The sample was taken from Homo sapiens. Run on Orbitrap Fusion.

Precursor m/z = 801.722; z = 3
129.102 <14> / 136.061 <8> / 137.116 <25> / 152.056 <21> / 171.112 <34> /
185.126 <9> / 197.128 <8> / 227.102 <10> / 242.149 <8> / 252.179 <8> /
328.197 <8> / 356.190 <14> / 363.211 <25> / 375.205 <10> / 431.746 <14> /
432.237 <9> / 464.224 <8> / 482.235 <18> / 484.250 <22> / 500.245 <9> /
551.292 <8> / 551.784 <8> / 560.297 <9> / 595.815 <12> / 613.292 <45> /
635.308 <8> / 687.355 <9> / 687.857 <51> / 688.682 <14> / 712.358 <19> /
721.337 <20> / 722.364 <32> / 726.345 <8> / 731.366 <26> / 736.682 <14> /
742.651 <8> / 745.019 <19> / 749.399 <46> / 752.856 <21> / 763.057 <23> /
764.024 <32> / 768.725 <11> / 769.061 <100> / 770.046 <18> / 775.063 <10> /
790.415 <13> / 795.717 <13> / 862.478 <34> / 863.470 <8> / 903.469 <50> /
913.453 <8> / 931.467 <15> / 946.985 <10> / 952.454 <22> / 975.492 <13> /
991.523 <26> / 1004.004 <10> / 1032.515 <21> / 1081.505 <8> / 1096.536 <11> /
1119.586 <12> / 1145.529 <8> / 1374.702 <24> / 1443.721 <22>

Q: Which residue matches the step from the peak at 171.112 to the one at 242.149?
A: A gap of 71.037 fits alanine (A), residue mass 71.037.

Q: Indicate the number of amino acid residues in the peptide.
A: 23 residues in total.

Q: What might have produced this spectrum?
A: LGAGGGSPEK(+8.01)S(+79.97)PSAQELK(+8.01)EQGNR(+10.01) (firm, 99%)

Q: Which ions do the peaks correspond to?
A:
171.112 b2
185.126 y1
227.102 int PE
242.149 b3
328.197 a5
356.190 b5
363.211 int PEK(+8.01)
375.205 y6^2
482.235 b7-H2O
484.250 y4
500.245 b7
551.292 y9-H2O^2
551.784 y9-NH3^2
560.297 y9^2
595.815 y10^2
613.292 y5
687.857 y12^2
721.337 y20^3
726.345 b9
745.019 y21^3
749.399 y6
764.024 y22^3
769.061 precursor-H3PO4^3
790.415 y14-H3PO4^2
795.717 precursor-H2O^3
903.469 y16-H3PO4^2
931.467 b11-H3PO4
946.985 y17-H3PO4^2
952.454 y16^2
975.492 b20-H3PO4^2
991.523 y8
1004.004 b21-H3PO4^2
1032.515 y20-H3PO4^2
1081.505 y20^2
1096.536 y22-H3PO4^2
1119.586 y9
1145.529 y22^2
1374.702 y12